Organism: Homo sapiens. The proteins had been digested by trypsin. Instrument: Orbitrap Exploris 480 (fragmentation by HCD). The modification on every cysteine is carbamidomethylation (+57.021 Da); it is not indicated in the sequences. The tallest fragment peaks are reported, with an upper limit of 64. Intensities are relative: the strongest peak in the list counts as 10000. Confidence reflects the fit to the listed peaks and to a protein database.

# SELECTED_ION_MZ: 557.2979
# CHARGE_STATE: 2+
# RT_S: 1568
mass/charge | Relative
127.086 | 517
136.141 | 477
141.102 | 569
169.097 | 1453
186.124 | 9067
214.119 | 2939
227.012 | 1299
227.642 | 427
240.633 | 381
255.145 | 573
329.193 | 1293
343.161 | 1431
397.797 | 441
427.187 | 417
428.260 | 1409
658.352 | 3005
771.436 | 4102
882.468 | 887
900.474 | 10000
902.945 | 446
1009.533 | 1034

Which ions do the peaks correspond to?
ion	m/z
a2	186.124
b2	214.119
y2-NH3	255.145
y3	329.193
b3	343.161
y4	428.260
y6	658.352
y7	771.436
y8-H2O	882.468
y8	900.474

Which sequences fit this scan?
NVELTEVGPR 99%

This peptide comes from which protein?
U3 small nucleolar ribonucleoprotein protein IMP4 (IMP4, Q96G21), residues 241 to 250.

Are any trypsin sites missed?
Missed sites: 0.

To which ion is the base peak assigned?
The m/z 900.474 peak is y8, meaning the last 8 residues (ELTEVGPR), charge 1+.